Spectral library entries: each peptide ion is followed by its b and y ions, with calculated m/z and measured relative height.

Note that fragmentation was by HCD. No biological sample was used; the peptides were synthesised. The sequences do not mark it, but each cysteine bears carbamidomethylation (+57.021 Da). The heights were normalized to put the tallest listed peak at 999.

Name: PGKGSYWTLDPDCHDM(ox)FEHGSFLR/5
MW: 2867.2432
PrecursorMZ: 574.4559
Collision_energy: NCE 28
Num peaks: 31
155.081 20 b2
175.119 34 y1
283.176 51 b3
288.203 11 y2
295.650 21 b6^2
358.696 72 y6^2
388.690 111 b7^2
427.230 26 b5
439.214 84 b8^2
495.756 21 b9^2
496.751 15 y8^2
517.887 216 y12^3
522.303 20 y4
553.269 185 b10^2
556.229 33 y13^3
570.269 55 y9^2
579.325 121 y5
588.580 999 y14^3
590.293 88 b6
626.923 319 y15^3
627.782 41 y10^2
659.309 29 b12^2
664.617 157 y16^3
696.312 53 y11^2
698.300 189 y17^3
716.384 53 y6
776.373 90 b7
833.840 33 y13^2
877.420 42 b8
882.367 160 y14^2
939.880 79 y15^2

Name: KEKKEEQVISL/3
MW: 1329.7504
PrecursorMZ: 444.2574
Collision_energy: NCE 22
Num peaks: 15
132.102 228 y1
219.134 436 y2
258.145 6 b2
332.218 9 y3
386.240 7 b3
386.714 3 b6^2
450.743 16 b7^2
500.277 280 b8^2
514.335 2 b4
556.819 999 b9^2
600.335 907 b10^2
601.835 2 y10^2
772.420 2 b6
900.479 6 b7
999.547 10 b8

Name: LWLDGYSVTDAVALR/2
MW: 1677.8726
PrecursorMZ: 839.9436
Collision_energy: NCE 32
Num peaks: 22
175.119 119 y1
288.203 38 y2
300.171 999 b2
359.240 129 y3
413.255 42 b3
458.309 39 y4
528.282 42 b4
529.346 423 y5
585.303 24 b5
644.373 110 y6
690.362 7 y13^2
745.420 412 y7
748.366 27 b6
783.402 6 y14^2
844.489 276 y8
931.521 845 y9
934.467 17 b8
1094.584 225 y10
1151.605 625 y11
1266.632 807 y12
1379.717 715 y13
1565.796 10 y14

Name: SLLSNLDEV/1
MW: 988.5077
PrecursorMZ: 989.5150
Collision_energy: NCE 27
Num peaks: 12
201.123 325 b2
314.207 341 b3
362.156 149 y3
401.239 240 b4
475.240 74 y4
515.282 398 b5
589.283 238 y5
628.366 999 b6
676.315 283 y6
743.393 593 b7
789.399 270 y7
872.436 602 b8

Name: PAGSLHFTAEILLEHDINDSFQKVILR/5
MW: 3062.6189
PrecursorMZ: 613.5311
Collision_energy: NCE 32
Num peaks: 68
169.097 277 b2
175.119 283 y1
226.119 83 b3
250.681 11 y4^2
282.150 999 b6^2
288.203 144 y2
313.151 254 b4
314.729 115 y5^2
355.685 321 b7^2
378.758 66 y6^2
401.287 466 y3
406.208 200 b8^2
426.235 238 b5
441.727 87 b9^2
452.292 115 y7^2
495.808 476 y8^2
500.355 825 y4
506.248 496 b10^2
528.955 352 y13^3
539.619 49 b15^3
553.322 53 y9^2
562.790 340 b11^2
563.294 563 b6
571.969 86 y14^3
577.962 135 b16^3
609.664 93 y15^3
610.343 553 y10^2
615.656 19 b17^3
619.332 137 b12^2
628.450 576 y5
647.358 109 y16^3
653.671 26 b18^3
666.885 132 y11^2
675.874 19 b13^2
685.053 85 y17^3
692.013 76 b19^3
710.362 61 b7
721.023 19 b20^3
724.399 325 y12^2
728.067 51 y18^3
740.396 28 b14^2
751.746 126 y19^3
756.509 253 y6
785.429 197 y20^3
792.928 335 y13^2
834.451 100 y21^3
857.450 195 y14^2
866.439 56 b16^2
880.138 34 y22^3
882.447 36 b9
903.577 45 y7
913.992 224 y15^2
922.981 49 b17^2
970.534 143 y16^2
980.002 20 b18^2
990.609 58 y8
1011.489 123 b10
1027.076 55 y17^2
1037.516 85 b19^2
1081.032 51 b20^2
1091.597 42 y18^2
1105.636 29 y9
1124.573 93 b11
1127.115 37 y19^2
1219.679 75 y10
1237.658 37 b12
1332.763 31 y11
1447.790 25 y12

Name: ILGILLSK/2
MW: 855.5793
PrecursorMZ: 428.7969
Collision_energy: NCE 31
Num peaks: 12
147.113 31 y1
227.175 174 b2
234.145 182 y2
284.197 371 b3
347.229 182 y3
372.255 18 y7^2
397.281 133 b4
460.313 150 y4
510.365 25 b5
573.397 41 y5
630.419 999 y6
743.503 441 y7

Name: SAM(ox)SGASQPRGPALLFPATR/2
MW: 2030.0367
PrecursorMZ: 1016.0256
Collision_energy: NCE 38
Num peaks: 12
159.076 172 b2
175.119 999 y1
444.257 708 y4
591.325 318 y5
648.383 332 y12^2
704.409 225 y6
712.412 231 y13^2
817.493 62 y7
819.957 371 y16^2
863.473 355 y17^2
985.583 331 y9
1042.604 572 y10

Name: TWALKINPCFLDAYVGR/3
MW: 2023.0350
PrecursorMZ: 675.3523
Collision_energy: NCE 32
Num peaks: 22
175.119 722 y1
232.140 180 y2
288.134 920 b2
331.209 111 y3
359.171 333 b3
397.214 79 y7^2
472.255 85 b4
494.272 342 y4
542.784 91 b9^2
565.309 701 y5
599.290 262 y10^2
616.318 99 b10^2
680.336 999 y6
776.901 191 y13^2
793.420 644 y7
827.477 225 b7
833.443 237 y14^2
868.961 362 y15^2
940.489 439 y8
1197.572 380 y10
1311.615 192 y11
1424.699 129 y12